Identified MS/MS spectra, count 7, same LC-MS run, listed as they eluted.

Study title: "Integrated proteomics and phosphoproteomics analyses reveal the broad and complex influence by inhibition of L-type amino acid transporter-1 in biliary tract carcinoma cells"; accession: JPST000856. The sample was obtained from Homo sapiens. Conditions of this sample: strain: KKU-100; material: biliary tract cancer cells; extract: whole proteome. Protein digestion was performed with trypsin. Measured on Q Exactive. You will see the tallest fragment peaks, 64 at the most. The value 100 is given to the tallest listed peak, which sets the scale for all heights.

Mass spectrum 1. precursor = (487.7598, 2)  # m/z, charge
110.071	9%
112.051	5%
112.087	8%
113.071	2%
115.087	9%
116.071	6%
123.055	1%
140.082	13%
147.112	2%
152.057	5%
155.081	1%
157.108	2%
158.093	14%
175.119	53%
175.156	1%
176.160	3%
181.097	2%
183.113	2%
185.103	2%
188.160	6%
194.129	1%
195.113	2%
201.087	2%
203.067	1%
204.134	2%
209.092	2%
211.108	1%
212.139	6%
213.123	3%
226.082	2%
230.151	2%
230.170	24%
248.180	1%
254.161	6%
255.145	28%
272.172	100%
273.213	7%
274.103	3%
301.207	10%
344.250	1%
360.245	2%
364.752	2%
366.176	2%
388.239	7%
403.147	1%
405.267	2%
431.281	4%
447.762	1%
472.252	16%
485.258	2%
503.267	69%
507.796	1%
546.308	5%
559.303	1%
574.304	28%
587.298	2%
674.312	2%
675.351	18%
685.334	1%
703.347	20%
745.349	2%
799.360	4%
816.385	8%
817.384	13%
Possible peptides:
1) [+229.1629]-ASDAEPR, very strong
Bonds covered: 6 of 6
Matched peaks:
y2 272.172
b3 503.267
y1 175.119
y2-17 255.145
b4 574.304
tag ion 230.170
b5 703.347
a5 675.351
y4 472.252
y1-17 158.093
b1 301.207
imm. R-17 112.087
a1 273.213
b2 388.239
y2-18 254.161
a4 546.308
internal-SDA 274.103
y1-18 157.108
internal-AE 201.087
a2 360.245
b3-18 485.258
y6 674.312
internal-SD 203.067
b5-18 685.334
internal-SDAE 403.147

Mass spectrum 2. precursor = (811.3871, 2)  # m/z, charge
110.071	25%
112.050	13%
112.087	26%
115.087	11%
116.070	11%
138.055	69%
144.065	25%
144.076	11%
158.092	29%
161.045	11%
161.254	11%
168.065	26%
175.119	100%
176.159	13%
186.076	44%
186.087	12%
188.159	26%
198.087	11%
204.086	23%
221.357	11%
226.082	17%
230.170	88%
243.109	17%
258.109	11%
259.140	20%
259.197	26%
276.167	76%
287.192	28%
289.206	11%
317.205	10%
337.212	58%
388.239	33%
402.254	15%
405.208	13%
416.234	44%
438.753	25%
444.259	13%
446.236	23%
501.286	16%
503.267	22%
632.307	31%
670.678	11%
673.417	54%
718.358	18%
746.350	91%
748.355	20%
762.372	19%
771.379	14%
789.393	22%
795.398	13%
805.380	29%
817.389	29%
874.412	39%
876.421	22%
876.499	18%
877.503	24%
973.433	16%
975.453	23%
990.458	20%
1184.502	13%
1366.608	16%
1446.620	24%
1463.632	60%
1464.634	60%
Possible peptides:
1) [+229.1629]-GESENAGTNQETR, very strong
Bonds covered: 11 of 12
Matched peaks:
y1 175.119
b5 746.350
tag ion 230.170
y2 276.167
b2 416.234
b7 874.412
a2 388.239
b4 632.307
y7 805.380
y1-17 158.092
b6 817.389
b1 287.192
a1 259.197
imm. R-17 112.087
b8 975.453
a6 789.393
y8 876.421
b3 503.267
y2-17 259.140
y6 748.355
y9 990.458
a5 718.358
internal-NQ 243.109
y9-17 973.433
y3 405.208
internal-NA 186.087
internal-QE 258.109

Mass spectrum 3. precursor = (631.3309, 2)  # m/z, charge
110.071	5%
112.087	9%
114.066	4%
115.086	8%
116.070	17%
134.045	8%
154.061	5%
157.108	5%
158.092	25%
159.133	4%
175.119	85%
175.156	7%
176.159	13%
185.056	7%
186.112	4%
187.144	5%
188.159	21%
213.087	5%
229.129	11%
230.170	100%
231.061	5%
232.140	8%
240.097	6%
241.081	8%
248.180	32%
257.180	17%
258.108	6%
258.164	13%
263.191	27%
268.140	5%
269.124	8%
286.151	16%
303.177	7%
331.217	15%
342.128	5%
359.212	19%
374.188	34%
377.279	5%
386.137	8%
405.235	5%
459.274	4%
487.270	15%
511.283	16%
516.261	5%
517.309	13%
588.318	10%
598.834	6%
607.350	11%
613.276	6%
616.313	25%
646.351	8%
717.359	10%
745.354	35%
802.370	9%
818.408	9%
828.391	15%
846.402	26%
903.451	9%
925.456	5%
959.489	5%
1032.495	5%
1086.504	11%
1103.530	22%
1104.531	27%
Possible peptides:
1) [+229.1629]-EQEETIQR, very strong
Bonds covered: 7 of 7
Matched peaks:
tag ion 230.170
y1 175.119
b4 745.354
b5 846.402
y1-17 158.092
b3 616.313
b1 359.212
y2-17 286.151
b5-18 828.391
a1 331.217
b2 487.270
y4 517.309
a4 717.359
a3 588.318
imm. R-17 112.087
a5 818.408
y7 903.451
y5 646.351
y2 303.177
b6 959.489
y1-18 157.108
a2 459.274

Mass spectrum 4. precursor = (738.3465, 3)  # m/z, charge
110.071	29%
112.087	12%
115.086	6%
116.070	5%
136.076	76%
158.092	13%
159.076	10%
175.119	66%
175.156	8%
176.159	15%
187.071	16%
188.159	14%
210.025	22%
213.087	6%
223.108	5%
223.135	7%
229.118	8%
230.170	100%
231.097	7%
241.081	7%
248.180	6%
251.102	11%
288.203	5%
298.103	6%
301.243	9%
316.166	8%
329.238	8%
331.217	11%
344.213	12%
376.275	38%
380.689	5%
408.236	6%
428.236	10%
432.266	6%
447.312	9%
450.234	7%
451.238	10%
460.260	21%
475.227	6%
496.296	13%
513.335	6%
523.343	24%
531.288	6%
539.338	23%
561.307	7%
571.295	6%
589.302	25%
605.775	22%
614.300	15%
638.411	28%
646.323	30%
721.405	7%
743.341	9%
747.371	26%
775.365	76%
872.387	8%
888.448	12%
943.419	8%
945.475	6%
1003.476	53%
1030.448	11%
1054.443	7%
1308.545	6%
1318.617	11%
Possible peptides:
1) [+229.1629]-TEEGEIDYSAEEGENRR, very strong
Bonds covered: 11 of 16
Matched peaks:
tag ion 230.170
b5 775.365
imm. Y 136.076
y1 175.119
b7 1003.476
b4 646.323
a5 747.371
b3 589.302
y10^2 605.775
b2 460.260
internal-EG 187.071
y5-17 614.300
y1-17 158.092
b6 888.448
imm. R-17 112.087
b1 331.217
internal-YS 251.102
y9-17 1030.448
internal-SA 159.076
y3-17 428.236
y6-17 743.341
y5^2 316.166
y8-17 943.419
y7-17 872.387
internal-ID 229.118
y3^2 223.135
a3 561.307
b3-18 571.295
a2 432.266
y11-17 1308.545
internal-YS-28 223.108
y6^2 380.689

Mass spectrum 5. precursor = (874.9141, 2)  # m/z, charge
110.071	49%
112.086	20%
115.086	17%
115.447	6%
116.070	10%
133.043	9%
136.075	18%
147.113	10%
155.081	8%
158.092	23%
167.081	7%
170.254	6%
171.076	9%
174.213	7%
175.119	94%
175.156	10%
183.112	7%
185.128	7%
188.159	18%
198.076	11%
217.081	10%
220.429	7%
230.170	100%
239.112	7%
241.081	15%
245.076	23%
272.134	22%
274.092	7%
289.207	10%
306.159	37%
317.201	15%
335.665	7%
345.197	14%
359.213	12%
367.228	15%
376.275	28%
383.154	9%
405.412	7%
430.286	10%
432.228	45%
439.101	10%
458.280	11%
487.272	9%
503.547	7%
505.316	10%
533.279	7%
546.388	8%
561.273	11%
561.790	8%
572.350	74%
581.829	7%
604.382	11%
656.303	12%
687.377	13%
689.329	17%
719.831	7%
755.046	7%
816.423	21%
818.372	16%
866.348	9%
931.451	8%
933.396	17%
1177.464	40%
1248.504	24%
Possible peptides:
1) [+229.1629]-SDEQEDEDAIVNR, very strong
Bonds covered: 10 of 12
Matched peaks:
tag ion 230.170
y1 175.119
y5 572.350
b2 432.228
b8 1177.464
b9 1248.504
internal-DE 245.076
y1-17 158.092
y2-17 272.134
y7 816.423
imm. R-17 112.086
b4 689.329
b6 933.396
b5 818.372
b1 317.201
y6 687.377
b3 561.273
internal-DE-28 217.081
a1 289.207
y8 931.451
a3 533.279
internal-AI 185.128

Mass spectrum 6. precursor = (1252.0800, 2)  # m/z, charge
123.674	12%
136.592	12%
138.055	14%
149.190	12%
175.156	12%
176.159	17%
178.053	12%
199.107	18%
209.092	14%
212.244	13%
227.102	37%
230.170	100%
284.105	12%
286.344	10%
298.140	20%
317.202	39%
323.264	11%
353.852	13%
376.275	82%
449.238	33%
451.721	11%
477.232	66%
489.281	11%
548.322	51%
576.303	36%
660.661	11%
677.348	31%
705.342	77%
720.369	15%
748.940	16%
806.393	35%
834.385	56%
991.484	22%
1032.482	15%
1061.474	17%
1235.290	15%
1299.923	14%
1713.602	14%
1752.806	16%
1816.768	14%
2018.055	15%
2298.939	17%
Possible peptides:
1) [+229.1629]-SC[+57.0215]VEEPEPEPEAAEGDGDK[+229.1629], very strong
Bonds covered: 9 of 18
Matched peaks:
tag ion 230.170
y1 376.275
b4 705.342
b2 477.232
b5 834.385
y3 548.322
b1 317.202
internal-EP 227.102
b3 576.303
a5 806.393
a2 449.238
a4 677.348
y8 991.484
internal-PEA 298.140
internal-EP-28 199.107
y5 720.369
internal-EP-18 209.092

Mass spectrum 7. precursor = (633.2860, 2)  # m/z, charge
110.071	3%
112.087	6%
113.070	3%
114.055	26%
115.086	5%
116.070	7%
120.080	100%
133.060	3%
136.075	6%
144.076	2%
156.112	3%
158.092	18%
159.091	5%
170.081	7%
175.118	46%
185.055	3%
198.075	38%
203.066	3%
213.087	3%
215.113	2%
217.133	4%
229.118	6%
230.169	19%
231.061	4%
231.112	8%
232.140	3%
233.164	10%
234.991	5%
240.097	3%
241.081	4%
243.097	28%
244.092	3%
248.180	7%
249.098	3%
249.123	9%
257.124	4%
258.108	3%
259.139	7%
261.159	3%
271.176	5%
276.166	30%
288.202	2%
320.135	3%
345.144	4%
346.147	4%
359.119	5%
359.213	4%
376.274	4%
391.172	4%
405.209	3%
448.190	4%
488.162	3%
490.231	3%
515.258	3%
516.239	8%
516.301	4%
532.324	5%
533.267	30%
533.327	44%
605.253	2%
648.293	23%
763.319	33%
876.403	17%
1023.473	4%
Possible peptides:
1) [+42.0106]-AEFLDDQETR, very strong
Bonds covered: 9 of 9
Matched peaks:
imm. F 120.080
y1 175.118
y6 763.319
y4 533.267
y2 276.166
b2 243.097
b1 114.055
y5 648.293
y1-17 158.092
y7 876.403
internal-FL-28 233.164
y4-17 516.239
y2-17 259.139
internal-LD 229.118
imm. R-17 112.087
internal-DDQ 359.119
y8 1023.473
internal-DD 231.061
internal-DQ 244.092
internal-QE 258.108
y4-18 515.258
y3 405.209
internal-FL 261.159
internal-DD-28 203.066
internal-DDQE 488.162
internal-QE-18 240.097